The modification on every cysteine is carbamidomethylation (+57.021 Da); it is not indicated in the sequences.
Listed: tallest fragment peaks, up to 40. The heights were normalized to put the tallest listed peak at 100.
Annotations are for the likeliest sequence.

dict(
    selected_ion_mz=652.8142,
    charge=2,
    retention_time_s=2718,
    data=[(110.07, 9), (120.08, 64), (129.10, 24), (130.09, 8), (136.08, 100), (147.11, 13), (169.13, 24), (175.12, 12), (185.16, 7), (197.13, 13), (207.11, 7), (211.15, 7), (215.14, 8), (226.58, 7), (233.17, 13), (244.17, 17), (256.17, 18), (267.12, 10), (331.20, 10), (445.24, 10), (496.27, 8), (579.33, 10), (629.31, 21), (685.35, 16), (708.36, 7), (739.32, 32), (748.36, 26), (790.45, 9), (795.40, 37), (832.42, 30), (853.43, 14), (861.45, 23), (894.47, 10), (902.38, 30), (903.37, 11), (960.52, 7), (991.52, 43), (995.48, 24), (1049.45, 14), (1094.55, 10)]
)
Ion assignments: 175.12 y1 | 739.32 y6 | 902.38 y7 | 1049.45 y8 | 256.17 b3 | 120.08 immonium F | 136.08 immonium Y
Best candidate: AALFYGEACFR
Chance of being right: 0.90
Not ruled out: none found
PTMs: only the fixed ones; Elemental formula: C60H85N15O16S; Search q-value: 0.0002; Species: Arabidopsis thaliana; Neutral mass: 1303.614 Da

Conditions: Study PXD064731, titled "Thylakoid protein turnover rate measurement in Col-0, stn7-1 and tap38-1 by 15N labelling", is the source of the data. The sample derives from Arabidopsis thaliana. Recorded for this sample: strain: Col-0; genotype: wild type; treatment: 15N metabolic labelling. Cleaved with trypsin. Instrument = Orbitrap Exploris 240; fragmentation = HCD.